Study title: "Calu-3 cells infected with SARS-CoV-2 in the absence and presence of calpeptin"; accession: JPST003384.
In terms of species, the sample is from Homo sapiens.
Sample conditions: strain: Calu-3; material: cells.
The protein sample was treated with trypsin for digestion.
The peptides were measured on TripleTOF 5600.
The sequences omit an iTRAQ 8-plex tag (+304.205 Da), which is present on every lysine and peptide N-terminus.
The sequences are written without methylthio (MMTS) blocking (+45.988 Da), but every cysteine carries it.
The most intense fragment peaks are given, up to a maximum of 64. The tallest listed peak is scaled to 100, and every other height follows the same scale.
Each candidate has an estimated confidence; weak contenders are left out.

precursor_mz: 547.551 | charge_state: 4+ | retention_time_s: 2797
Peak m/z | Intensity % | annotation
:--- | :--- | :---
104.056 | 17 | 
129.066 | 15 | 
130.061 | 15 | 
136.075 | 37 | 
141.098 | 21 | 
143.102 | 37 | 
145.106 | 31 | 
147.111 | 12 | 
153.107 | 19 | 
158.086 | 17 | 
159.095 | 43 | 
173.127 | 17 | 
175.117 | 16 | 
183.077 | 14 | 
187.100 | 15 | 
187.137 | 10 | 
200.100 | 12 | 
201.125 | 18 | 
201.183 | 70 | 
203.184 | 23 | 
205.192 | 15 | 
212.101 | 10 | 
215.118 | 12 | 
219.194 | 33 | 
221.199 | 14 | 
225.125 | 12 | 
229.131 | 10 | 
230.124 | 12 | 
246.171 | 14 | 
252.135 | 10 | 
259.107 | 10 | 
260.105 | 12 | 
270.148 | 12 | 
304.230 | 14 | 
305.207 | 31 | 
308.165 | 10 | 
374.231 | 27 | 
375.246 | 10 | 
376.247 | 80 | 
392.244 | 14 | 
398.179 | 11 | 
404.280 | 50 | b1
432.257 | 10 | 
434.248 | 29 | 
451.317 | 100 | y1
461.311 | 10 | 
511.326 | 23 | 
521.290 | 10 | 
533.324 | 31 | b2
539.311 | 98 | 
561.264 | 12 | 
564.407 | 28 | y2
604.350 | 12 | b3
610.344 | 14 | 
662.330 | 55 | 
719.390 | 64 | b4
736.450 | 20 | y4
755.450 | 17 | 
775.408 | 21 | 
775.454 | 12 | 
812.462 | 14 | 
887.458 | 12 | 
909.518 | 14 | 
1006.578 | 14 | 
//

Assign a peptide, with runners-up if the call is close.
1. VEADVSLSSMQGDLK [almost certain]